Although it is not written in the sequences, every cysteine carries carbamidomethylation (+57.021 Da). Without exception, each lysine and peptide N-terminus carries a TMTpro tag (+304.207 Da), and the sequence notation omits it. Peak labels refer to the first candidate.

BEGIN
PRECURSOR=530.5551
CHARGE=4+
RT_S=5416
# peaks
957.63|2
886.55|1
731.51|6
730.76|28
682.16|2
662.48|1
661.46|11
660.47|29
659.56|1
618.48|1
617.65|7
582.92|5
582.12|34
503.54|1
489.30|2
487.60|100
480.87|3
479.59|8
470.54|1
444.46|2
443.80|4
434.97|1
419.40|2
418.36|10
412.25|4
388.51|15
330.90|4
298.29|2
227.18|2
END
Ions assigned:
  330.90 b3^2
  388.51 y10^3
  412.25 y11^3
  418.36 b1
  419.40 b1 13C
  443.80 b5^2
  487.60 y13^3
  582.12 y10^2
  617.65 y11^2
  660.47 b3
  661.46 b3 13C
  682.16 y12^2
  730.76 y13^2
  957.63 b6
Sequences that fit:
1) LLEPEAPGLCRPPLPR (confidence 90%)
Mods: only the fixed ones | Chemical formula: C89[13C]7H160N24[15N]2O25S | Calculated monoisotopic mass: 2118.1944 Da | Mass error: -1.5 ppm | Bonds covered: 5 of 15 | From protein: Afadin (AFDN, P55196) | Residues: 1675-1690 | Precursor neutral mass: 2118.191 Da

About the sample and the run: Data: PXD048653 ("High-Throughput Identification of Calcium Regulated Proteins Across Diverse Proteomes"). Sampled organism(s): Homo sapiens. Conditions of this sample: strain: HEK293T; material: cell lysate, soluble fraction after heating; treatment: thermal gradient 42-62 °C (PISA); fraction: 3. Proteins were subjected to digestion with trypsin. MS2 spectra: CID, acquired on Orbitrap Eclipse. Expect fragment mass errors of up to 0.5 m/z.